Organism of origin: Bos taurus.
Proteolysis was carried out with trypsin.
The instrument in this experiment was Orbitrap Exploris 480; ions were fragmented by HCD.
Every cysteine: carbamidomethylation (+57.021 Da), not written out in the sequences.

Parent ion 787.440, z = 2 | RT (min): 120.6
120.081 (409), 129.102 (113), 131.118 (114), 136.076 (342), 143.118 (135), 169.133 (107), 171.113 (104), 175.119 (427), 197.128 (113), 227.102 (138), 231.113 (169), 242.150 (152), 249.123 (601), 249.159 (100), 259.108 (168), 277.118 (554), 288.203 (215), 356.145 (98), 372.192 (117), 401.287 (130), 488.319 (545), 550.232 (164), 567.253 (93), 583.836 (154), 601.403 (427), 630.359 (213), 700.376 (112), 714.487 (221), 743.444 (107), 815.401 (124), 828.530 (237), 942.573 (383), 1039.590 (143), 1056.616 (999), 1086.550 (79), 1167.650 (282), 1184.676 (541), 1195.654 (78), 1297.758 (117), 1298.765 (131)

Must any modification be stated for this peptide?
No, nothing to report.

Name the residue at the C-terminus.
Arginine, written R.

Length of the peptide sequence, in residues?
13 residues in total.

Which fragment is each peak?
y1 at 175.12, y2 at 288.20, y3 at 401.29, y4 at 488.32, y5 at 601.40, y6 at 714.49, y7 at 828.53, y8 at 942.57, y9 at 1056.62, y10 at 1184.68, y11 at 1297.76, b2 at 277.12, b9 at 1086.55, y9-NH3 at 1039.59, y10-NH3 at 1167.65, y10-H2O++ at 583.84, b2-H2O at 259.11, b3-H2O at 372.19, a2 at 249.12, internal-LQ at 242.15, immonium F at 120.08, y11 M+1 at 1298.77

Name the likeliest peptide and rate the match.
- EFLQNNNLLSIIR	99%

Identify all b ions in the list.
b2 and b9.